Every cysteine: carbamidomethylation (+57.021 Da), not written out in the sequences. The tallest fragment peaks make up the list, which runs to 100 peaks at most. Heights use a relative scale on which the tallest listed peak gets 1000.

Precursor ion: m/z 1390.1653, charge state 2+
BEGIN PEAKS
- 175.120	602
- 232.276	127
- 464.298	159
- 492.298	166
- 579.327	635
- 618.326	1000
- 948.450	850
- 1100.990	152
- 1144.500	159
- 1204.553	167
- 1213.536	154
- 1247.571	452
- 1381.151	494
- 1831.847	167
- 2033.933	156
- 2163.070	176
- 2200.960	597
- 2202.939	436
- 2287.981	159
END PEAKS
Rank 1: IGIAHSPAWFEAHDLADSQDGASIDR - 0.60
Observed mass: 2778.316 Da
Explained peaks:
- y1, 175.120
- a5, 464.298
- b5, 492.298
- b6, 579.327
- y6, 618.326
- y9, 948.450
- y20^2, 1100.990
- y21^2, 1144.500
- y22-NH3^2, 1204.553
- y12, 1247.571
- parent-H2O^2, 1381.151
- b17, 1831.847
- y20, 2200.960
- y21, 2287.981

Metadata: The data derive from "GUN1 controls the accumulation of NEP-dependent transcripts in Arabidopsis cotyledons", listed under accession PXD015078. Taxon: Arabidopsis thaliana. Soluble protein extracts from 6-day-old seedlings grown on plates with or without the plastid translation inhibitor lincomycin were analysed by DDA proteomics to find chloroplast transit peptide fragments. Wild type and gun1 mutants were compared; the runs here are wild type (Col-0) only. The sample: strain: Col-0; genotype: wild type; material: seedlings (cotyledons); treatment: lincomycin; time: 6 days after sowing; extract: soluble protein fraction. Digestion of the proteins employed trypsin. Spectra were acquired on Q Exactive.